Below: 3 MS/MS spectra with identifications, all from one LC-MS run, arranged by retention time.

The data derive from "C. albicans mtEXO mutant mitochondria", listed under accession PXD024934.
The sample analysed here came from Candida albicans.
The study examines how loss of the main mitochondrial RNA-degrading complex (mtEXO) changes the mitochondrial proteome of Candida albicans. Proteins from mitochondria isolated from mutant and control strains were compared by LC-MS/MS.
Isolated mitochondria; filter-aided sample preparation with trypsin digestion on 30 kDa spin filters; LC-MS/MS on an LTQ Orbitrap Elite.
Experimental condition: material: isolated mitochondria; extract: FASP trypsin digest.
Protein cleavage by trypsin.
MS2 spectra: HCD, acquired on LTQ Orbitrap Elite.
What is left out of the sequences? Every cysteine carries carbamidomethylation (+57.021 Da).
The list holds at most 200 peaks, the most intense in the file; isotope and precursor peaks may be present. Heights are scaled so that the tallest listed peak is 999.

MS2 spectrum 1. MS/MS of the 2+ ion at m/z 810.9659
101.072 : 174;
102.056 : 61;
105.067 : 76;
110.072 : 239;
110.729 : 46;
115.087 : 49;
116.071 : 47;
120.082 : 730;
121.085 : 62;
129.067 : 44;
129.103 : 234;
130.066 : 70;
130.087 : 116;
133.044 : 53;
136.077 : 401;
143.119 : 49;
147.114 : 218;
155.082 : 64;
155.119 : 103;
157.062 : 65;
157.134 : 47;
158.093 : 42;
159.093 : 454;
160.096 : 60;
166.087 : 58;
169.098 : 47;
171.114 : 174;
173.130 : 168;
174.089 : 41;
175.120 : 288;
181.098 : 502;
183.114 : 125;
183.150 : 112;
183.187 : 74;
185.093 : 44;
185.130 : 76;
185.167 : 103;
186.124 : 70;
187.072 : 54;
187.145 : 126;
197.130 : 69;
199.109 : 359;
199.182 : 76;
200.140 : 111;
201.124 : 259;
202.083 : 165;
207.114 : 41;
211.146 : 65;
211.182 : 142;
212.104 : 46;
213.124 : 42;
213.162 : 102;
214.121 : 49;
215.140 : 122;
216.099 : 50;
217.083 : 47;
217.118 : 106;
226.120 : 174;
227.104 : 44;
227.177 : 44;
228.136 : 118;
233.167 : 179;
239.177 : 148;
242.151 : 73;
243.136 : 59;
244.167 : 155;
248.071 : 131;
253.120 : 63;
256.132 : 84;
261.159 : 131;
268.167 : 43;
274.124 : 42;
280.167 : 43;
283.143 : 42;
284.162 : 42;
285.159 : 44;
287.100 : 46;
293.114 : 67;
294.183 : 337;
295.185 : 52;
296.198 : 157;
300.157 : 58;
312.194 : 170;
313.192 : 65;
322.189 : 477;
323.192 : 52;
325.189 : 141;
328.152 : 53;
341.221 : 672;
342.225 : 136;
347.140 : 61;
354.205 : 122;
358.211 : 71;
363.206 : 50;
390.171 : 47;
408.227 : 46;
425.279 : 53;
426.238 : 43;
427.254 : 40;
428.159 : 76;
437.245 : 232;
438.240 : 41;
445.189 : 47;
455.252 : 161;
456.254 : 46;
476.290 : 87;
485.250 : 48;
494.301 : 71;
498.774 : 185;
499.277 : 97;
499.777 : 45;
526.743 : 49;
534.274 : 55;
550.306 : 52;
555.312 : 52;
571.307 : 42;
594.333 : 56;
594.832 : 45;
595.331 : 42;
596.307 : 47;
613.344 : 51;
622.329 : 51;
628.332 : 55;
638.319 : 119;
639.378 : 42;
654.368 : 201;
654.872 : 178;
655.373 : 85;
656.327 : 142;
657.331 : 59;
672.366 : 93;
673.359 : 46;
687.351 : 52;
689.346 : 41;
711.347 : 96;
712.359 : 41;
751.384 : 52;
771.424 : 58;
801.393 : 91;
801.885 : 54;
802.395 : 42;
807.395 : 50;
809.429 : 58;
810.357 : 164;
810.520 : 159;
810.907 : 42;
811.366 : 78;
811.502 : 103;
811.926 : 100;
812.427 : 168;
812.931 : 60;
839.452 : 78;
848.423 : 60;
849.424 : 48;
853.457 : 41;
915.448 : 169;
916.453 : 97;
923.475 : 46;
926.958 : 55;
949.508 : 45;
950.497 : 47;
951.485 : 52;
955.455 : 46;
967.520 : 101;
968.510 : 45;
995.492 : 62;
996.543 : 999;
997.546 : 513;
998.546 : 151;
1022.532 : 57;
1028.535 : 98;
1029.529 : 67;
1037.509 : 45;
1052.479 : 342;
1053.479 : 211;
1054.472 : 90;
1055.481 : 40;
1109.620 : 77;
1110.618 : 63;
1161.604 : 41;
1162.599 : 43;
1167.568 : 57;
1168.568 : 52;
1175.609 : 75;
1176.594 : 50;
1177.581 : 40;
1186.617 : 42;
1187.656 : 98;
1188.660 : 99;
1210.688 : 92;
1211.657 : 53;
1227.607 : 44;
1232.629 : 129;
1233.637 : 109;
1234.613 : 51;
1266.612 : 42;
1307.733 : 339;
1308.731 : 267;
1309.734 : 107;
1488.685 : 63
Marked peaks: 147.114 y1 +K; 244.167 y2 +P; 341.221 y3 +P; 571.307 y5 +TE; 672.366 y6 +T; 771.424 y7 +V; 996.543 y9 +PQ; 498.774 y9²⁺; 1109.620 y10 +L; 555.312 y10²⁺; 1210.688 y11 +T; 1307.733 y12 +P; 654.368 y12²⁺; 201.124 b2 +LS; 129.103 y1-H2O; 130.087 y1-NH3; 183.114 b2-H2O; 296.198 b3-H2O; 494.301 b5-H2O; 173.130 a2; 294.183 internal IPT-H2O; 312.194 internal IPT; 325.189 internal PQV; 328.152 internal TEP; 425.279 internal IPTL; 426.238 internal PQVT; 656.327 internal PQVTTE; 101.072 imm(Q); 102.056 imm(E); 295.185 internal IPT-H2O isotope; 342.225 y3 isotope; 499.277 y9²⁺ isotope; 499.777 y9²⁺ 2nd isotope; 654.872 y12²⁺ isotope; 655.373 y12²⁺ 2nd isotope; 657.331 internal PQVTTE isotope; 997.546 y9 isotope; 998.546 y9 2nd isotope; 1110.618 y10 isotope; 1308.731 y12 isotope; 1309.734 y12 2nd isotope
Ranking:
#1 LSIPTLPQVTTEPPK	almost certain, 99%
Chemical formula: C74H125N17O23
Calculated monoisotopic mass: 1619.9134 Da
Precursor mass error: +2.4 ppm
Bonds covered: 11 of 14
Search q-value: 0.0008
From protein: Translocase of outer membrane 40 kDa subunit (TOM40, Q5AH14)
Protein's organism: Candida albicans
Probably co-isolated: SNWGFINNHLDFR, 2+, precursor 810.39. Ions: 175.120 y1; 202.083 b2; 322.189 y2; 445.189 b4; 550.306 y4; 915.448 y7; 1028.535 y8; 1175.609 y9; 1232.629 y10

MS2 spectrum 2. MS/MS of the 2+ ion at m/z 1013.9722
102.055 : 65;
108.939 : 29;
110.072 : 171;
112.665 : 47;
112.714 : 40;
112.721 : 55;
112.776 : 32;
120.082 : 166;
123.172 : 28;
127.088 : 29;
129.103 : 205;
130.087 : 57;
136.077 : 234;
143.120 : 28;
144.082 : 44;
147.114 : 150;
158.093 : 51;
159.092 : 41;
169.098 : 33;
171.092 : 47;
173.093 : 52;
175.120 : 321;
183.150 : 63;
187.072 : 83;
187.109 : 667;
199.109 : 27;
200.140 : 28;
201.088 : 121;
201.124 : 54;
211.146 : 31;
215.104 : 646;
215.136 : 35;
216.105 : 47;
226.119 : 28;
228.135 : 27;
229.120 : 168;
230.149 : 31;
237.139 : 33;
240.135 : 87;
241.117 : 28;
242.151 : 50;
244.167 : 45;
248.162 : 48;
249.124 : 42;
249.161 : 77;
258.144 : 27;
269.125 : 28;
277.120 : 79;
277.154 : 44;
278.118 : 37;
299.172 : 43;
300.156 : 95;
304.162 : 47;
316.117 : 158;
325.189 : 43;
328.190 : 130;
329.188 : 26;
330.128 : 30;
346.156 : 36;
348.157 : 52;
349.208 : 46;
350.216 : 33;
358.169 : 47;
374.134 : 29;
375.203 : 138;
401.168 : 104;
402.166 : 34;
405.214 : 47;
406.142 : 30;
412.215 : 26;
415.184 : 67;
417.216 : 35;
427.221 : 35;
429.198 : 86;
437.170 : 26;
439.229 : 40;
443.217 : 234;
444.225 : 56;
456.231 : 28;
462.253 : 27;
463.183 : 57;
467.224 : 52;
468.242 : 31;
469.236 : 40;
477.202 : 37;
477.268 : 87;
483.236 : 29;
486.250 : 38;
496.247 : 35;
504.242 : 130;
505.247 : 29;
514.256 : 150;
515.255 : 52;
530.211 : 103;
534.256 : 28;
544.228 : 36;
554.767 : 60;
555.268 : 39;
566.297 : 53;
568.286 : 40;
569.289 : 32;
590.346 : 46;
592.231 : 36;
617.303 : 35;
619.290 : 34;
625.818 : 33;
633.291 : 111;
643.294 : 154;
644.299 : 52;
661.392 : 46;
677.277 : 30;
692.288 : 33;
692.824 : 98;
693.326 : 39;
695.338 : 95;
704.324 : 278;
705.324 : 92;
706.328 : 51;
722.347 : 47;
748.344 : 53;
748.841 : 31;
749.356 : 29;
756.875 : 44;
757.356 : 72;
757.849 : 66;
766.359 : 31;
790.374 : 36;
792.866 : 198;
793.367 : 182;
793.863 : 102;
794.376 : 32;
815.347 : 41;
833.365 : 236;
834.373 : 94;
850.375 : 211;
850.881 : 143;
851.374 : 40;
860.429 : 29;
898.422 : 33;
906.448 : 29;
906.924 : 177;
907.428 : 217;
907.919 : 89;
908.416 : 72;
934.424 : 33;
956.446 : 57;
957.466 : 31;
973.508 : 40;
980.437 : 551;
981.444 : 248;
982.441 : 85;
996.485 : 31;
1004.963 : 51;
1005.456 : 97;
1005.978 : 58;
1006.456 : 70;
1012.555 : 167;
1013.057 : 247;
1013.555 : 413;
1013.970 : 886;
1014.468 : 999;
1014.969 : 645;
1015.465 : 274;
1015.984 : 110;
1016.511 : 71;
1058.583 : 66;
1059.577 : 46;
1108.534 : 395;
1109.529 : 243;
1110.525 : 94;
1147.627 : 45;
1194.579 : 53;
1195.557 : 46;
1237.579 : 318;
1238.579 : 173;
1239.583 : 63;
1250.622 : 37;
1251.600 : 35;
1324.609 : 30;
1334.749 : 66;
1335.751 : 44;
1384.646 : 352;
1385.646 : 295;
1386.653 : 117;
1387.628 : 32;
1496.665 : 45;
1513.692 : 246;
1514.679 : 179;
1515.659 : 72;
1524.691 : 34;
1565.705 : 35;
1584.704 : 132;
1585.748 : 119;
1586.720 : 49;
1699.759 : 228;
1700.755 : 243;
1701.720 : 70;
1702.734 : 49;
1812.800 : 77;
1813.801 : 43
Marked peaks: 175.120 y1 +R; 304.162 y2 +E; 375.203 y3 +A; 504.242 y4 +E; 633.291 y5 +E; 704.324 y6 +A; 833.365 y7 +E; 980.437 y8 +F; 1108.534 y9 +K; 554.767 y9²⁺; 1237.579 y10 +E; 619.290 y10²⁺; 1384.646 y11 +F; 692.824 y11²⁺; 1513.692 y12 +E; 757.356 y12²⁺; 1584.704 y13 +A; 792.866 y13²⁺; 1699.759 y14 +D; 850.375 y14²⁺; 1812.800 y15 +I; 906.924 y15²⁺; 956.446 y16²⁺ +V; 215.104 b2 +DV; 328.190 b3 +I; 443.217 b4 +D; 514.256 b5 +A; 643.294 b6 +E; 790.374 b7 +F; 1194.579 b10 +EKF; 158.093 y1-NH3; 358.169 y3-NH3; 815.347 y7-H2O; 1496.665 y12-NH3; 748.344 y12-H2O²⁺; 898.422 y15-NH3²⁺; 496.247 b5-H2O; 187.109 a2; 1004.963 precursor-H2O²⁺; 1005.456 precursor-NH3²⁺; 1013.970 precursor²⁺; 173.093 internal AE-CO; 187.072 internal DA; 201.088 internal AE; 201.124 internal ID-CO; 229.120 internal ID; 240.135 internal EK-H2O; 249.124 internal EF-CO; 258.144 internal EK; 277.120 internal EF; 300.156 internal IDA; 316.117 internal DAE; 348.157 internal AEF; 401.168 internal AEEA; 405.214 internal FEK; 429.198 internal IDAE; 463.183 internal DAEF; 477.202 internal AEFE; 534.256 internal EFEK; 102.055 imm(E); 120.082 imm(F); 216.105 b2 isotope; 444.225 b4 isotope; 505.247 y4 isotope; 515.255 b5 isotope; 555.268 y9²⁺ isotope; 644.299 b6 isotope; 693.326 y11²⁺ isotope; 705.324 y6 isotope; 706.328 y6 2nd isotope; 748.841 y12-H2O²⁺ isotope; 793.367 y13²⁺ isotope; 793.863 y13²⁺ 2nd isotope; 834.373 y7 isotope; 850.881 y14²⁺ isotope; 907.428 y15²⁺ isotope; 981.444 y8 isotope; 982.441 y8 2nd isotope; 1014.468 precursor²⁺ isotope; 1014.969 precursor²⁺ 2nd isotope; 1015.465 precursor²⁺ 3rd isotope; 1109.529 y9 isotope; 1110.525 y9 2nd isotope; 1238.579 y10 isotope; 1239.583 y10 2nd isotope; 1385.646 y11 isotope; 1386.653 y11 2nd isotope; 1700.755 y14 isotope; 1813.801 y15 isotope
Ranking:
#1 DVIDAEFEKFEAEEAER	almost certain, 99%
Chemical formula: C88H131N21O34
Calculated monoisotopic mass: 2025.9167 Da
Precursor mass error: +6.5 ppm
Bonds covered: 16 of 16
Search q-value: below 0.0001
From protein: Dip5p (DIP5, A0A1D8PCR4)
Protein's organism: Candida albicans
Probably co-isolated: FNDRDVILYNIALGATTK, 2+, precursor 1012.55. Ions: 147.114 y1; 248.162 y2; 349.208 y3; 477.268 y5; 661.392 y7; 860.429 b7; 1250.622 b10

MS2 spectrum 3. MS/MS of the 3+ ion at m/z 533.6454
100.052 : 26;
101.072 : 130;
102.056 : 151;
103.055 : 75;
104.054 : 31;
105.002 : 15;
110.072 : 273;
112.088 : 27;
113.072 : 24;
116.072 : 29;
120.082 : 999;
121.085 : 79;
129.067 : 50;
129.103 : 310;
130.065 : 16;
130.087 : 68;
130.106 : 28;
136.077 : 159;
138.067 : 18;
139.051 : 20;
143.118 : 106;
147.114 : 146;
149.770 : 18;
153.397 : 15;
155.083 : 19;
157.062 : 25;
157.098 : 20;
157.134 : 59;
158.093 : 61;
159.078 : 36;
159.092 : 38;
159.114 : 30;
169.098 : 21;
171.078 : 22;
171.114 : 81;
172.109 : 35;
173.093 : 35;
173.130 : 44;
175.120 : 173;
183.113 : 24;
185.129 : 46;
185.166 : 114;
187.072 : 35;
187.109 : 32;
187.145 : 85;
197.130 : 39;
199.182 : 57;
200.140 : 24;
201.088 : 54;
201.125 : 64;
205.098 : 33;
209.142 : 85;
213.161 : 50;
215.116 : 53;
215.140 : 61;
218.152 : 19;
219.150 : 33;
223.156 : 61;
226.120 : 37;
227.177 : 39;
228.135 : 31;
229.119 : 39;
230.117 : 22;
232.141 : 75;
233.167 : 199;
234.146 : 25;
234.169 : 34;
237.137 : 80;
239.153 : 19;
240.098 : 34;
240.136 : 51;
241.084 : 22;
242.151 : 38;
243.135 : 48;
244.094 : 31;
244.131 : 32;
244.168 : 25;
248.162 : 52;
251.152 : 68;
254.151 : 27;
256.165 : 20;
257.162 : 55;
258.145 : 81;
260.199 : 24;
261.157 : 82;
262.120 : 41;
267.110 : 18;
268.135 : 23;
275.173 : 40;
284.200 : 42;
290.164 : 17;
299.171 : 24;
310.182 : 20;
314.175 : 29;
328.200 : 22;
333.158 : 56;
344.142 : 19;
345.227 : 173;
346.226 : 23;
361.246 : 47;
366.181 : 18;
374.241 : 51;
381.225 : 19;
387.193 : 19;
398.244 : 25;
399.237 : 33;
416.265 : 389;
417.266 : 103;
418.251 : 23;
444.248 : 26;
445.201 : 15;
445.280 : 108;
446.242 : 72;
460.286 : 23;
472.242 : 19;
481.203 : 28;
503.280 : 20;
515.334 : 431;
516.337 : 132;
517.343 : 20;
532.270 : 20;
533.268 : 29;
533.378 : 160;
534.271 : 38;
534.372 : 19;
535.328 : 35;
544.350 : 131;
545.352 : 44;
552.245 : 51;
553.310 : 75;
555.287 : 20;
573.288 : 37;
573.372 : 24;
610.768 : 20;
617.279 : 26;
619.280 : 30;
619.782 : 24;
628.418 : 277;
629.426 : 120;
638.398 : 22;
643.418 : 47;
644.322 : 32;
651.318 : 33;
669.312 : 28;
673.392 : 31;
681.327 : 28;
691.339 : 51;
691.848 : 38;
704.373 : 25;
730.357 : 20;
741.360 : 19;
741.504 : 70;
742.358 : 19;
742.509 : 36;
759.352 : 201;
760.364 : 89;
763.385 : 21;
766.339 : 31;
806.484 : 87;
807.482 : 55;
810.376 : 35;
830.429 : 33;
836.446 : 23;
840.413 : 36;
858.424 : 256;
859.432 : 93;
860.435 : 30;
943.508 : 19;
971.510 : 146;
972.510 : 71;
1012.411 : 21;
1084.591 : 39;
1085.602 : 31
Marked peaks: 175.120 y1 +R; 232.141 y2 +G; 345.227 y3 +I; 416.265 y4 +A; 515.334 y5 +V; 628.418 y6 +L; 741.504 y7 +L; 444.248 b4; 573.288 b5 +E; 644.322 b6 +A; 759.352 b7 +D; 858.424 b8 +V; 971.510 b9 +L; 1084.591 b10 +L; 158.093 y1-NH3; 215.116 y2-NH3; 328.200 y3-NH3; 399.237 y4-NH3; 555.287 b5-H2O; 840.413 b8-H2O; 830.429 a8; 242.151 internal AIG; 284.200 internal LVA; 314.175 internal LEA; 102.056 imm(E); 112.088 imm(R-NH3); 417.266 y4 isotope; 516.337 y5 isotope; 517.343 y5 2nd isotope; 629.426 y6 isotope; 742.509 y7 isotope; 859.432 b8 isotope; 860.435 b8 2nd isotope; 972.510 b9 isotope; 1085.602 b10 isotope
Ranking:
#1 KSDLEADVLLVAIGR	almost certain, 98%
Chemical formula: C70H123N19O23
Calculated monoisotopic mass: 1597.9039 Da
Precursor mass error: +6.5 ppm
Bonds covered: 11 of 14
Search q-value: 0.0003
From protein: Dihydrolipoyl dehydrogenase (LPD1, Q59RQ6)
Protein's organism: Candida albicans
Probably co-isolated: HVEDAVDNDKNVFVVGIQK, 4+, precursor 532.28. Ions: 147.114 y1; 237.137 b2; 275.173 y2; 366.181 b3; 445.280 y4; 481.203 b4; 544.350 y5; 552.245 b5; 643.418 y6; 651.318 b6; 766.339 b7